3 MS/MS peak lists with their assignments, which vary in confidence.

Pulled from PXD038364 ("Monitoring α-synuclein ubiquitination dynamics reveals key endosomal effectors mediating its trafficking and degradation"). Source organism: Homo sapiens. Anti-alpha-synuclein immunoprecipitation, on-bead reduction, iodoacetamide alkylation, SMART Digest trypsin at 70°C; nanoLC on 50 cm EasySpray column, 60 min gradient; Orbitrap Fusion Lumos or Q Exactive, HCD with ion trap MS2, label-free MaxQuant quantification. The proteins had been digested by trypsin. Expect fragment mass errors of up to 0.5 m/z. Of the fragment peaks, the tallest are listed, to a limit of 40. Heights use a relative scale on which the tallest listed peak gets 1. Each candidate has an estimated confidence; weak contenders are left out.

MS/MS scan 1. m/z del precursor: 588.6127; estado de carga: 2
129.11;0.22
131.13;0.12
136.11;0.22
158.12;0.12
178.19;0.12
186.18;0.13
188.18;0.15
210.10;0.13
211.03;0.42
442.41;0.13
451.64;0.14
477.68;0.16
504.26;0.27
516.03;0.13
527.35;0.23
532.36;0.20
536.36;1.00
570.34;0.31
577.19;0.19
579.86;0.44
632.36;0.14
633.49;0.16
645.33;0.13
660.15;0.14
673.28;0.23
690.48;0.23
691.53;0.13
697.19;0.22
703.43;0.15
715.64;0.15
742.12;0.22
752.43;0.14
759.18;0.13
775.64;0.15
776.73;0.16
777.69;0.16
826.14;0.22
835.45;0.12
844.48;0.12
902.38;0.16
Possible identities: unknown
Precursor neutral mass: 1175.211 Da

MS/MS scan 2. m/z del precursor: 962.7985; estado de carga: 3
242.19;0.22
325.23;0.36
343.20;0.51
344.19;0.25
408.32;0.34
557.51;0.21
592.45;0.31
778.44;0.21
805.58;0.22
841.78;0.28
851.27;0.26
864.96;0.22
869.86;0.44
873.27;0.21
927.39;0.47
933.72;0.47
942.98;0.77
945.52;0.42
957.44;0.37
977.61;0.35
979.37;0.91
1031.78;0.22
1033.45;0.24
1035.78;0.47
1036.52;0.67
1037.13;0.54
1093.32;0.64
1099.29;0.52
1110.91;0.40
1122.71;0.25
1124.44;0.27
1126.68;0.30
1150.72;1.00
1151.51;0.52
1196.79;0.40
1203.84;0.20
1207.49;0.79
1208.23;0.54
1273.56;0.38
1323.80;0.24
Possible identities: {"AGLTMNDIDAFEFHEAFSGQILANFK": 0.90}
Modified residues: none
Bond coverage: 9 of 25
Precursor neutral mass: 2885.374 Da
Labelled peaks:
- b3, 242.19
- b4-18, 325.23
- b4, 343.20
- y3, 408.32
- y5, 592.45
- y15^2, 869.86
- y16^2, 942.98
- y9, 977.61
- y10, 1124.44
- y21^2, 1207.49

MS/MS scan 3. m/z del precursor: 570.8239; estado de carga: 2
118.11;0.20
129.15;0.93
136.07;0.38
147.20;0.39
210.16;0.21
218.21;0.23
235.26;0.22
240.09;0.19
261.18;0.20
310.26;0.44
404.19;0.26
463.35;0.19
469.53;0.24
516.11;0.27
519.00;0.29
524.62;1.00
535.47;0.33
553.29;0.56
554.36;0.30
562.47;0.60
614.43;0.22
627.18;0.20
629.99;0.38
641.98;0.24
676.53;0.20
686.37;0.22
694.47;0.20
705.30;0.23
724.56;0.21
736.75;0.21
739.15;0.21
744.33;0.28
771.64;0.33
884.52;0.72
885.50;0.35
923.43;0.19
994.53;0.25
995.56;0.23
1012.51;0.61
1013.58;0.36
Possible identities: {"KQLYNIYAK": 0.85, "another sequence or form": 0.15}
Modified residues: none
Bond coverage: 5 of 8
Precursor neutral mass: 1139.633 Da
Labelled peaks:
- y1-18, 129.15
- Imm-Y, 136.07
- y1, 147.20
- y2, 218.21
- b2-17, 240.09
- y6, 771.64
- y7, 884.52
- y7 iso1, 885.50
- b7, 923.43
- b8, 994.53
- y8, 1012.51
- y8 iso1, 1013.58